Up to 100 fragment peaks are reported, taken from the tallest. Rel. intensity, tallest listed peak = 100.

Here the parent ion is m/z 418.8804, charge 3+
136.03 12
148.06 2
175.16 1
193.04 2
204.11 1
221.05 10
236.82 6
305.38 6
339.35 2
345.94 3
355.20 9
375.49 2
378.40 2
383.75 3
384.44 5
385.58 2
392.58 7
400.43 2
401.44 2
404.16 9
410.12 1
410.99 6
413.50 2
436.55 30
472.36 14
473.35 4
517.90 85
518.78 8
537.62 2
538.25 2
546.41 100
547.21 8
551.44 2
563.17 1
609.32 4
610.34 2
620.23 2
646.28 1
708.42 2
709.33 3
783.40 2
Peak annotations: y4 at 472.36; y5 at 609.32; y5^2+ at 305.38; y6^2+ at 355.20; y7^2+ at 436.55; y8^2+ at 517.90; y9^2+ at 546.41; b2 at 221.05; b6 at 783.40; a2 at 193.04; Imm-Y at 136.03; y4 M+1 at 473.35; y5 M+1 at 610.34
Top hit: YGYYVHPLSR
ID confidence: high
Modified residues: none
Formula: C60H83N15O15
Monoisotopic mass: 1253.6193 Da
Error: +0.1 ppm
Backbone bonds with an ion: 6 of 9
From protein: EGF-like domain-containing protein (BEMITA_LOCUS4861, A0A9P0C472)
Location: 30-39
Neutral mass: 1253.619 Da

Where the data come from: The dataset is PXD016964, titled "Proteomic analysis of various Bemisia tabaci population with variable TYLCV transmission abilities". This sample is of Bemisia tabaci origin. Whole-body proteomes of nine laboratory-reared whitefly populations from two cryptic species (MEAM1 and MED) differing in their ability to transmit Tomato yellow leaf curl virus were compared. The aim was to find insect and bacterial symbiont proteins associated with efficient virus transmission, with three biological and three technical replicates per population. Sample details: material: whole adult insects; medium: cotton seedlings. The enzyme used for digestion was trypsin. Data acquired on LTQ Orbitrap Velos. Fragment masses are of low resolution, good to about 0.5 m/z.